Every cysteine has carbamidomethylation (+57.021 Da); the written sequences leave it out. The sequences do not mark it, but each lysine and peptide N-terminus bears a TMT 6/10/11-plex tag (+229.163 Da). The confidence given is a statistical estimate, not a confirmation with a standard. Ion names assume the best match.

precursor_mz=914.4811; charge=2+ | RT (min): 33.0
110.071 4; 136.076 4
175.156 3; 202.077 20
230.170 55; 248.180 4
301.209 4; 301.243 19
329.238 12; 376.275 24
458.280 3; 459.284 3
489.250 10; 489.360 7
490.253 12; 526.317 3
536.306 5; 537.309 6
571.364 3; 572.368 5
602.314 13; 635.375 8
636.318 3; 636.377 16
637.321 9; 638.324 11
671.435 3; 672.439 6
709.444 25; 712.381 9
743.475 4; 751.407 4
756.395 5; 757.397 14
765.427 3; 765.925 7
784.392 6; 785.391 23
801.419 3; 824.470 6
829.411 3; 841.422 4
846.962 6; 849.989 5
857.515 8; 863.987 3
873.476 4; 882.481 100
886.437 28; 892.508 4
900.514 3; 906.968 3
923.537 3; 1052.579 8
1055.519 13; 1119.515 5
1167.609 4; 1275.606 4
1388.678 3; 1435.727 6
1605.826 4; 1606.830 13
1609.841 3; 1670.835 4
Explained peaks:
136.08	Y immonium
230.17	intact tag
301.24	a1
329.24	b1
376.28	y1
489.36	y2
526.32	b3-CH4SO
709.44	y4
712.38	b5-CH4SO
824.47	y5
841.42	b6-CH4SO
882.48	prec-CH4SO++
923.54	y6
1052.58	y7
1055.52	b8-CH4SO
1119.52	b8
1167.61	y8
1275.61	b10-CH4SO
1435.73	y11-CH4SO
Match: VM[+15.9949]NADEVDGYLK
Confidence: firm
Also possible: n/a
Modifications: oxidation on M2; Molecular formula: C74[13C]8H132N16[15N]2O26S; Monoisotopic mass: 1826.9490 Da; Intensity explained: 50%; Bonds covered: 8 of 11; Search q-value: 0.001; Measured neutral mass: 1826.948 Da

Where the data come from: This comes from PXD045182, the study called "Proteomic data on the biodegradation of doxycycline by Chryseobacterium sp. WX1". Organism: Chryseobacterium sp. P567. Experimental condition: strain: WX1; material: cells; time: 24 h; medium: doxycycline degradation medium. Cleaved with trypsin. Precursors were fragmented using HCD; instrument: Orbitrap Exploris 480.